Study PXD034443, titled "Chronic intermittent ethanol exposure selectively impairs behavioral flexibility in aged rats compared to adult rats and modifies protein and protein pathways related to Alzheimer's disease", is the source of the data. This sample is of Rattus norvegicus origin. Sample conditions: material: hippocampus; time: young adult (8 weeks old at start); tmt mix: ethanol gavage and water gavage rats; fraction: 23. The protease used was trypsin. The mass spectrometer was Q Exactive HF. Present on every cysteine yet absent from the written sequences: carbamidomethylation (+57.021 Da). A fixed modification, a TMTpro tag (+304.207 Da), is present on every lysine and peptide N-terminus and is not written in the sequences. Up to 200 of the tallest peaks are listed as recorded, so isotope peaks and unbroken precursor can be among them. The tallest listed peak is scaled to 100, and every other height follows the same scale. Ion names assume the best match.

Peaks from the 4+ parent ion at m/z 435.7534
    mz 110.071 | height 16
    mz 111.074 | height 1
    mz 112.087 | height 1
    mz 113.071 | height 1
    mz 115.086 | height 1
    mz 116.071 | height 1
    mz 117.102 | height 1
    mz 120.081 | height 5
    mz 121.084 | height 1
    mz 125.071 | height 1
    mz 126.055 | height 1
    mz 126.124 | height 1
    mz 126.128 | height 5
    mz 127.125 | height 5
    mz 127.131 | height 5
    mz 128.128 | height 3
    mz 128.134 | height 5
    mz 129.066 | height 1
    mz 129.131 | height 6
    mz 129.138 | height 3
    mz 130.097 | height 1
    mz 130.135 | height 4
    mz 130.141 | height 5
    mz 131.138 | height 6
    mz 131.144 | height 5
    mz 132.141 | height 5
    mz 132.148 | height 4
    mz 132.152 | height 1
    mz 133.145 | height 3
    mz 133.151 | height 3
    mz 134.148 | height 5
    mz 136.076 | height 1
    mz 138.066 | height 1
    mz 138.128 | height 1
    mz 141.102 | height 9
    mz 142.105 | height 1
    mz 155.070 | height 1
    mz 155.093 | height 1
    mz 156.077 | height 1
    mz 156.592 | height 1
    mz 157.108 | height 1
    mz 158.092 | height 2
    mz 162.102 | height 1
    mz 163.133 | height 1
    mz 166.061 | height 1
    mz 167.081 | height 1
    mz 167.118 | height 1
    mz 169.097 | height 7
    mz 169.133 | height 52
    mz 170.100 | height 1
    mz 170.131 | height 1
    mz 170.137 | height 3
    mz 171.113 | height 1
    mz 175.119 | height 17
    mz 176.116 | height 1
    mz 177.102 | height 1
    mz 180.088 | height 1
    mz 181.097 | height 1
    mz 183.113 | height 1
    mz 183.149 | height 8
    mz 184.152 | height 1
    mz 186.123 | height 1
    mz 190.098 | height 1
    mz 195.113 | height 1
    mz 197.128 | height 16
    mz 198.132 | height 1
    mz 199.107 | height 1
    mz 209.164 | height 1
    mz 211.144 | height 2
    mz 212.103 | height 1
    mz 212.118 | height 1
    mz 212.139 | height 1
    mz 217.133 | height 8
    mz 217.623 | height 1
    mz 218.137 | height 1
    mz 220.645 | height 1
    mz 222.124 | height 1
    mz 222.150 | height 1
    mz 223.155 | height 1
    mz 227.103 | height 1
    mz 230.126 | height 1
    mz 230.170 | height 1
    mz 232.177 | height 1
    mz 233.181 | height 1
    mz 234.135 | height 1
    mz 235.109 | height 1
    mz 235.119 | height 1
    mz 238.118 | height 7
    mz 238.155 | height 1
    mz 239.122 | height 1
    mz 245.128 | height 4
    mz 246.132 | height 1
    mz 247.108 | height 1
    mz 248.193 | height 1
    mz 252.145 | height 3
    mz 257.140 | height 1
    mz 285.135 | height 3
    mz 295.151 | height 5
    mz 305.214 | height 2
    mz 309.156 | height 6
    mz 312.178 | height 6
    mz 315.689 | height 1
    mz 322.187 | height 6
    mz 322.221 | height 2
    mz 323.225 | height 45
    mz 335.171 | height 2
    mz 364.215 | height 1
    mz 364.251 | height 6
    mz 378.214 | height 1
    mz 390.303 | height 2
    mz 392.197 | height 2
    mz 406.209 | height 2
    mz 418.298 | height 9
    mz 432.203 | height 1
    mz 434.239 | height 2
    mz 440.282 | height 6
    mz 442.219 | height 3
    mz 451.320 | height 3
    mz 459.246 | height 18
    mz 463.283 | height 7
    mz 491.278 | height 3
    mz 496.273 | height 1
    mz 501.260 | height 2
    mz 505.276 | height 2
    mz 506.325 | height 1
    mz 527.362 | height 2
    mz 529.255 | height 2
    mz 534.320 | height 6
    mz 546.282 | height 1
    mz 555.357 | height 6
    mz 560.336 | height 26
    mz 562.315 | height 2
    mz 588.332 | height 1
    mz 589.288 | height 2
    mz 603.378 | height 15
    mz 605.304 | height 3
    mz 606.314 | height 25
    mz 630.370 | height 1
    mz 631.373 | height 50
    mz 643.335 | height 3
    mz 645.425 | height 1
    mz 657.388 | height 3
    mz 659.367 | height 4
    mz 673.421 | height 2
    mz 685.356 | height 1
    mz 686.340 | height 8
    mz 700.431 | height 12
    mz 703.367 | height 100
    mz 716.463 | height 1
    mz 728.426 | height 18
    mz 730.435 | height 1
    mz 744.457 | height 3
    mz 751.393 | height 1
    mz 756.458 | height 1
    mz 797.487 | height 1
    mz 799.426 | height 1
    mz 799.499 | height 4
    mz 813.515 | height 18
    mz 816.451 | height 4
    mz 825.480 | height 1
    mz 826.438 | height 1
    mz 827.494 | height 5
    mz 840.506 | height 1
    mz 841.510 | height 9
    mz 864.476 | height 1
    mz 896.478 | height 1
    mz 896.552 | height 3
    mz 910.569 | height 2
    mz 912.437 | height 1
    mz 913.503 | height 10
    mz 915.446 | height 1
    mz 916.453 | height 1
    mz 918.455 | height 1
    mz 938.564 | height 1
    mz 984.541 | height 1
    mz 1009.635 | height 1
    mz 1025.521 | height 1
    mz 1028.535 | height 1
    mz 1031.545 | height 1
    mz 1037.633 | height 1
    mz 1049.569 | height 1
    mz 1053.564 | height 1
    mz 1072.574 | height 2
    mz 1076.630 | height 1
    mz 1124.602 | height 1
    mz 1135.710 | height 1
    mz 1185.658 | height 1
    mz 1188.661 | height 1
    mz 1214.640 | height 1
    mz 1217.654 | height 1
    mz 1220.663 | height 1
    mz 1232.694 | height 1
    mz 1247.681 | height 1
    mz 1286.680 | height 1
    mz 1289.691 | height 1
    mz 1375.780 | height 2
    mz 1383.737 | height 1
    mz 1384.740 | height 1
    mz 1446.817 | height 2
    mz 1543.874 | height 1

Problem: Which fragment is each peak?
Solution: y(1)+ +R 175.119, y(2)+ +H 312.178, y(2)++ 156.592, y(3)+ +F 459.246, y(3)++ 230.126, y(4)+ +F 606.314, y(5)+ +P 703.367, y(6)+ +I 816.451, y(7)+ +P 913.503, y(8)+ +A 984.541, b(5)+ 756.458, b(6)+ +A 827.494, b(8)+ +PI 1037.633, y(1)-H2O+ 157.108, y(1)-NH3+ 158.092, y(2)-NH3+ 295.151, y(3)-NH3+ 442.219, y(4)-NH3+ 589.288, y(5)-NH3+ 686.340, y(6)-NH3+ 799.426, y(7)-NH3+ 896.478, y(9)-H2O+ 1053.564, y(10)-H2O+ 1124.602, a(6)+ 799.499, a(8)+ 1009.635, int PFF 392.197, int FFH 432.203, int PFFH 529.255, imm H 110.071, imm R-NH3 112.087, imm F 120.081, cleaved tag 305.214, reporter ion 126.124, reporter ion 126.128, reporter ion 127.125, reporter ion 127.131, reporter ion 128.128, reporter ion 128.134, reporter ion 129.131, reporter ion 129.138, reporter ion 130.135, reporter ion 130.141, reporter ion 131.138, reporter ion 131.144, reporter ion 132.141, reporter ion 132.148, reporter ion 132.152, reporter ion 133.145, reporter ion 133.151, reporter ion 134.148, imm H isotope 111.074, imm F isotope 121.084

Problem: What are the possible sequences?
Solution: PVPASAPIPFFHR
P(correct): 99%
Competing matches: none in contention